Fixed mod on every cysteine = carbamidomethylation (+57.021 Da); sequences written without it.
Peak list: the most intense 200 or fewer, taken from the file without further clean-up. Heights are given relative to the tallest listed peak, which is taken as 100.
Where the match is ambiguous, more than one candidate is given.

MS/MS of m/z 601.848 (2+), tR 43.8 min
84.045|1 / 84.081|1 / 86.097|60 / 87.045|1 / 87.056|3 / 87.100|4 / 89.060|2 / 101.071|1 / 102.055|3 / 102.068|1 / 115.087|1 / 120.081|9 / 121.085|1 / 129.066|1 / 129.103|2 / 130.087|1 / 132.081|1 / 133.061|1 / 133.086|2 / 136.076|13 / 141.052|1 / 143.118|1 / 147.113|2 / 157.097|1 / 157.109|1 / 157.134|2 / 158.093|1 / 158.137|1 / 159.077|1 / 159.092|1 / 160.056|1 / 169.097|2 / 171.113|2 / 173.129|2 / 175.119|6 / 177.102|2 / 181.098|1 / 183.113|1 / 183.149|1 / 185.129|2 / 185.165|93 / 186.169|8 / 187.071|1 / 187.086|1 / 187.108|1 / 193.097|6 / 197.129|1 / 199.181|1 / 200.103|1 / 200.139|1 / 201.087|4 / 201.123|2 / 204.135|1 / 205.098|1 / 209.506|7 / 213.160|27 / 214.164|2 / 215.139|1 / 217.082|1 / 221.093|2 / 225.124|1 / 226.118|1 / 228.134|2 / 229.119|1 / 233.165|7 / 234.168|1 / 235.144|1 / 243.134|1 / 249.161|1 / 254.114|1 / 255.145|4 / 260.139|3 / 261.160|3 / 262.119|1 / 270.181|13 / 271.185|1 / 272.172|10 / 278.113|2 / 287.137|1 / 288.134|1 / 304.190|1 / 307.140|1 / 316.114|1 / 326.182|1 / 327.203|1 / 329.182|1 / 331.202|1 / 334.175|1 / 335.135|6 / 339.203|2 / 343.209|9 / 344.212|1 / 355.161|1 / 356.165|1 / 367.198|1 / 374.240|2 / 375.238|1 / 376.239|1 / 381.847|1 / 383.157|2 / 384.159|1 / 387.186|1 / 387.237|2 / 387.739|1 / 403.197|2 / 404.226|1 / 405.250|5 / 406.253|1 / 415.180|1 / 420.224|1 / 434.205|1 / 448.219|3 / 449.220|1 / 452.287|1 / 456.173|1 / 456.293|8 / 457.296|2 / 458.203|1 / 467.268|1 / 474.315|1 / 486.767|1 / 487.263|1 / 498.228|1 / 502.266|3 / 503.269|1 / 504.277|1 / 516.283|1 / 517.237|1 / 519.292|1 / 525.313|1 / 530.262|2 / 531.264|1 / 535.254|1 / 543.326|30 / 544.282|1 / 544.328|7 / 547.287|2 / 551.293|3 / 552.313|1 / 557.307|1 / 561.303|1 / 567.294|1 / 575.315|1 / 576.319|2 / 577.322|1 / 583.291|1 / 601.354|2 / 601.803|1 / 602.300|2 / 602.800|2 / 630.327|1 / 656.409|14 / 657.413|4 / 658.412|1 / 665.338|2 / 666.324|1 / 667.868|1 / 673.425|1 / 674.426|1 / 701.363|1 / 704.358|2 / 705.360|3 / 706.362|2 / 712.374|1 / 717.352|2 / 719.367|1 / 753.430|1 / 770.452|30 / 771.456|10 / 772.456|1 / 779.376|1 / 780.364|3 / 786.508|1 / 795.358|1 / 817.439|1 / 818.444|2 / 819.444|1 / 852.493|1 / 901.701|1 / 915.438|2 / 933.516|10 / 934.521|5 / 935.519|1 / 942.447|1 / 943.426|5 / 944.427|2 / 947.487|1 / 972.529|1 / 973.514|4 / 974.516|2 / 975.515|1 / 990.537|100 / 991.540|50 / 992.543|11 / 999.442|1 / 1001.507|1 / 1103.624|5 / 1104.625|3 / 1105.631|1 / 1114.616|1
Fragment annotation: 990.537 (y9) | 185.165 (a2) | 86.097 (imm(L/I)) | 991.540 (y9 M+1) | 770.452 (y7) | 543.326 (y5) | 213.160 (b2) | 656.409 (y6) | 270.181 (b3) | 136.076 (imm(Y)) | 992.543 (y9 M+2) | 771.456 (y7 M+1) | 272.172 (y2) | 933.516 (y8) | 343.209 (y3) | 456.293 (y4) | 186.169 (a2 M+1) | 544.328 (y5 M+1) | 193.097 (GY-28 internal) | 175.119 (y1) | 335.135 (GYN internal) | 1103.624 (y10) | 934.521 (y8 M+1) | 255.145 (y2-17) | 657.413 (y6 M+1) | 973.514 (y9-17) | 87.100 (imm(L/I) M+1) | 1104.625 (y10 M+1) | 87.056 (imm(N)) | 448.219 (IGYN internal) | 278.113 (YN internal) | 228.134 (NL internal) | 173.129 (LS-28 internal) | 457.296 (y4 M+1) | 214.164 (b2 M+1) | 530.262 (b5-17) | 221.093 (GY internal) | 157.134 (LA-28 internal) | 171.113 (IG internal) | 169.097 (AP internal) | 974.516 (y9-17 M+1) | 185.129 (LA internal) | 201.123 (LS internal) | 547.287 (b5) | 772.456 (y7 M+2) | 271.185 (b3 M+1) | 200.139 (NL-28 internal) | 326.182 (y3-17) | 972.529 (y9-18) | 753.430 (y7-17) | 935.519 (y8 M+2) | 487.263 (y9-17^2+) | 158.093 (y1-17) | 552.313 (y10^2+) | 183.113 (LS-18 internal) | 344.212 (y3 M+1) | 486.767 (y9-18^2+) | 1105.631 (y10 M+2) | 143.118 (IG-28 internal) | 525.313 (y5-18) | 334.175 (IGY internal) | 975.515 (y9-17 M+2) | 531.264 (b5-17 M+1) | 157.109 (y1-18) | 449.220 (IGYN internal M+1) | 658.412 (y6 M+2) | 158.137 (LA-28 internal M+1) | 519.292 (a5)
First choice: VIGYNLSLAPR
Probability: 0.99
Not ruled out: n/a
Theoretical neutral mass: 1201.6819 Da; Explained intensity: 79%; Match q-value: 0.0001; Protein match: Sll1775 protein (sll1775, P73619); Residues: 472-482; Organism: Synechocystis sp.; Neutral mass: 1201.681 Da; Order not shown by the fragments: none

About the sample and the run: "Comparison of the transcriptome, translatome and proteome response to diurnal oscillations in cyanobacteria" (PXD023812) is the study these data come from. The origin of the sample is Synechocystis sp. PCC 6803 substr. GT-I. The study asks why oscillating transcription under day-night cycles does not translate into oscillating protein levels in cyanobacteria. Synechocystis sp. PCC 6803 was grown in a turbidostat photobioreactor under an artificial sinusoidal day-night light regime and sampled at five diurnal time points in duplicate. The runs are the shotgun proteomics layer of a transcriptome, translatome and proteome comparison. Enzymatic digestion was performed using trypsin. The instrument was Q Exactive HF, and the fragmentation method was HCD.